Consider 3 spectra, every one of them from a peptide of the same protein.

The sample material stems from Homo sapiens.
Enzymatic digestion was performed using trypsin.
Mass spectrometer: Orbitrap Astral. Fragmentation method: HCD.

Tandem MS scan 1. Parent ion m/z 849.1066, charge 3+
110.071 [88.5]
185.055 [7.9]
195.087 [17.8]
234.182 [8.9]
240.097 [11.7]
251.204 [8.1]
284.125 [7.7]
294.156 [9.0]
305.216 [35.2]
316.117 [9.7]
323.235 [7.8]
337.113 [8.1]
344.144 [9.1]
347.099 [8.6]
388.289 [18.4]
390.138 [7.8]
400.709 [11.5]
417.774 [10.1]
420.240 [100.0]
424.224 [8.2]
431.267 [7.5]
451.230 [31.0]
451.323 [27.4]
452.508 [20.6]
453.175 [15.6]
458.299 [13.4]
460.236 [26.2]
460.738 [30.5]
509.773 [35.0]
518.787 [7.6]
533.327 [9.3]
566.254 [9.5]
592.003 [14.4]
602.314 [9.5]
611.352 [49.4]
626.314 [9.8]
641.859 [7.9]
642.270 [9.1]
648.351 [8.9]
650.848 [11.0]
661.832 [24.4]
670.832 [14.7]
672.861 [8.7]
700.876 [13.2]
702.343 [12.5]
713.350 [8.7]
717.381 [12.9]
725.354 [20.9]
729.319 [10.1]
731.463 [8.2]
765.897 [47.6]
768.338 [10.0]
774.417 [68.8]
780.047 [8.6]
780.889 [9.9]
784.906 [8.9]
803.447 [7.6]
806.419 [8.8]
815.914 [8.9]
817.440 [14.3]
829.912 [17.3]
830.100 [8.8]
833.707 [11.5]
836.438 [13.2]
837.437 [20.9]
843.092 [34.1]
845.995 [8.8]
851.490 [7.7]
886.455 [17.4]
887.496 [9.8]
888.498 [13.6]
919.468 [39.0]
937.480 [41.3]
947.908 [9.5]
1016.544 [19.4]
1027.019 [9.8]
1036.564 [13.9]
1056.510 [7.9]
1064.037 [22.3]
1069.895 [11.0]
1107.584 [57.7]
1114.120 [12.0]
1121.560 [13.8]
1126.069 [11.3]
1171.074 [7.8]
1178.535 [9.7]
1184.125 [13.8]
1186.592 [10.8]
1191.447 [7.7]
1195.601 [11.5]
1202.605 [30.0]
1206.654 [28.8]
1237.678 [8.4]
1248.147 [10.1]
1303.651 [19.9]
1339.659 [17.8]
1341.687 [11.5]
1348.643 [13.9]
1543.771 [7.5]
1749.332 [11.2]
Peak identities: imm. H 110.071 | internal HG 195.087 | internal VHG 294.156 | cleaved tag 305.216 | internal GEE 316.117 | b1 420.240 | y1 451.323 | internal HGEE 453.175 | b2 533.327 | y2 611.352 | b3 648.351 | y8-NH3++ 661.832 | b11++ 700.876 | b4-H2O 717.381 | y3 774.417 | b13++ 829.912 | b5 836.438 | parent-H2O+++ 843.092 | b14++ 886.455 | y4 887.496 | b6-H2O 919.468 | b6 937.480 | y5 1016.544 | b7 1036.564 | b8 1107.584 | y7 1202.605 | b9 1206.654 | y8 1339.659
Potential peptides:
  (+304.21)-N(+0.98)LDSTTVAVHGEEIYC(+57.02)K(+304.21) | 0.99

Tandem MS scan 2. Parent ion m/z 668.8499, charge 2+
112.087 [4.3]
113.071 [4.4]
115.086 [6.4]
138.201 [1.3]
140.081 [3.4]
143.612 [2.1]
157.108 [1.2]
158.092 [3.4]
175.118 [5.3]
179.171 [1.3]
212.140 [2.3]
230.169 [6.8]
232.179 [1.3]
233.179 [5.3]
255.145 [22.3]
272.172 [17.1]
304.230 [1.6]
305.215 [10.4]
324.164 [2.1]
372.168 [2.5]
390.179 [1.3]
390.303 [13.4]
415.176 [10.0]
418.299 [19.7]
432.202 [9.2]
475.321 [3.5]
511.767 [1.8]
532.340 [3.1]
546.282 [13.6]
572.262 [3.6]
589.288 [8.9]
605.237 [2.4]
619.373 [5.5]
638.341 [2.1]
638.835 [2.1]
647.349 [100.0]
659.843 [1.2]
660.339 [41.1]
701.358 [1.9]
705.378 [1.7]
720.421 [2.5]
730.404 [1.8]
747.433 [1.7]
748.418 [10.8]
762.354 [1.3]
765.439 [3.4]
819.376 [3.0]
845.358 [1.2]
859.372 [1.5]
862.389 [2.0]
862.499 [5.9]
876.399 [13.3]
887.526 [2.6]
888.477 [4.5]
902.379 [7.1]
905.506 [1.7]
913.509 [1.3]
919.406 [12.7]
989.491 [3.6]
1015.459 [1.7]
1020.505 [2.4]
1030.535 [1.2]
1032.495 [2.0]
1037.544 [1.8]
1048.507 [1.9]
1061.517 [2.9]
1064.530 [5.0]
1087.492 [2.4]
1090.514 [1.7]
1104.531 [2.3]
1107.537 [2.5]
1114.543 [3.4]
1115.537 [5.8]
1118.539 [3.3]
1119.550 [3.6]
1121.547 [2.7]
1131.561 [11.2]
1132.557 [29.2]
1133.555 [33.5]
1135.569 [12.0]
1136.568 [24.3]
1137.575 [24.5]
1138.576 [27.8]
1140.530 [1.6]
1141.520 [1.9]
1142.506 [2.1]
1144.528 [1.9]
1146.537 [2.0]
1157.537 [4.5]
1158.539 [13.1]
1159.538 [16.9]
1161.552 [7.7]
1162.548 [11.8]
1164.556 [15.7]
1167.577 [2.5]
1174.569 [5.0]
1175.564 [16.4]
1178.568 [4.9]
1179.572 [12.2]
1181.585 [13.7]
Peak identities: imm. R-NH3 112.087 | y1-H2O 157.108 | y1-NH3 158.092 | y1 175.118 | y2-NH3 255.145 | y2 272.172 | cleaved tag 305.215 | a1 390.303 | y3-NH3 415.176 | b1 418.299 | y3 432.202 | b2 475.321 | b3 532.340 | y4-NH3 572.262 | y4 589.288 | b4 619.373 | parent-H2O++ 659.843 | parent-NH3++ 660.339 | a5 720.421 | b5-H2O 730.404 | b5 748.418 | y7-NH3 845.358 | y7 862.389 | b6-NH3 888.477 | y8-NH3 902.379 | b6 905.506 | y8 919.406 | b7-NH3 1048.507
Potential peptides:
  (+304.21)-IGGSER(+0.98)C(+57.02)PR | 0.90

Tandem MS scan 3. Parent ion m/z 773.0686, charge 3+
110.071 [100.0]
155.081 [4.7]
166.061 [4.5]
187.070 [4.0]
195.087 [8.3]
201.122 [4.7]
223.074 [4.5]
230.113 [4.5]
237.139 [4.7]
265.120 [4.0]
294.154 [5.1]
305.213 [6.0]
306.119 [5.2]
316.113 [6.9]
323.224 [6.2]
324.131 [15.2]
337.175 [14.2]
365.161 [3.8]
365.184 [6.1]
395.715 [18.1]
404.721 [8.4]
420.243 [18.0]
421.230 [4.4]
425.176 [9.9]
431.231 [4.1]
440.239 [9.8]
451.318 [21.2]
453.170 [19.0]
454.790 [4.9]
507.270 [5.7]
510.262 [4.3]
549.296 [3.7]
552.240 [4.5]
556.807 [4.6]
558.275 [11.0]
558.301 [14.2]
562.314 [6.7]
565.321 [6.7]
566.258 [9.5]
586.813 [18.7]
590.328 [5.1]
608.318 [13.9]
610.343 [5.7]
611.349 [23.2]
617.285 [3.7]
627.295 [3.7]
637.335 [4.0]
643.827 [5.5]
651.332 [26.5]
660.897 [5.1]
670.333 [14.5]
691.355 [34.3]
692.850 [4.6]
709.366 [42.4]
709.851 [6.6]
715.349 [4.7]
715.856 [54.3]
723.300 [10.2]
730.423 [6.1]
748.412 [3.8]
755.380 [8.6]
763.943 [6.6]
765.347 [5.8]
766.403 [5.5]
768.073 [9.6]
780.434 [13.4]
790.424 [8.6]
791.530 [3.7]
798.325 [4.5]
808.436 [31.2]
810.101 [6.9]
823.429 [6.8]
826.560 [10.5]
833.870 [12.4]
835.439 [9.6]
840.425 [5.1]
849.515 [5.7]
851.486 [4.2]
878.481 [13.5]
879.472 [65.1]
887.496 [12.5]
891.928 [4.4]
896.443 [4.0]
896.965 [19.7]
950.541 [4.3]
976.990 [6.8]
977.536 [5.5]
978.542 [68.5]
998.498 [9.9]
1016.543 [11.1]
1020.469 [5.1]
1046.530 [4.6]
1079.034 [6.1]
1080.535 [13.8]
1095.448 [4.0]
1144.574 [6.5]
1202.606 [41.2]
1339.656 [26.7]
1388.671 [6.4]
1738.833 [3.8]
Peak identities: imm. H 110.071 | internal GE 187.070 | internal HG 195.087 | internal TV 201.122 | internal VHG 294.154 | cleaved tag 305.213 | internal HGE-H2O 306.119 | internal GEE 316.113 | internal HGE 324.131 | b1 420.243 | y1 451.318 | internal HGEE 453.170 | b2 507.270 | b8-H2O++ 549.296 | b8++ 558.301 | b9++ 586.813 | b3 608.318 | y2 611.349 | b10++ 651.332 | y8++ 670.333 | b4-H2O 691.355 | b4 709.366 | b11++ 715.856 | y10++ 755.380 | b5-H2O 790.424 | b5 808.436 | b6 879.472 | y4 887.496 | y13-H2O++ 896.965 | a7 950.541 | b7 978.542 | y5 1016.543 | y7 1202.606 | y8 1339.656
Potential peptides:
  (+304.21)-DSTTVAVHGEEIYC(+57.02)K(+304.21) | 0.99

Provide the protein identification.
Cysteine and glycine-rich protein 1 (CSRP1, P21291).

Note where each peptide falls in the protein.
NLDSTTVAVHGEEIYCK (43-59), DSTTVAVHGEEIYCK (45-59), IGGSERCPR (113-121).

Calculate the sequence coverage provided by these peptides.
The coverage comes to 26 of 193 residues, or 13%.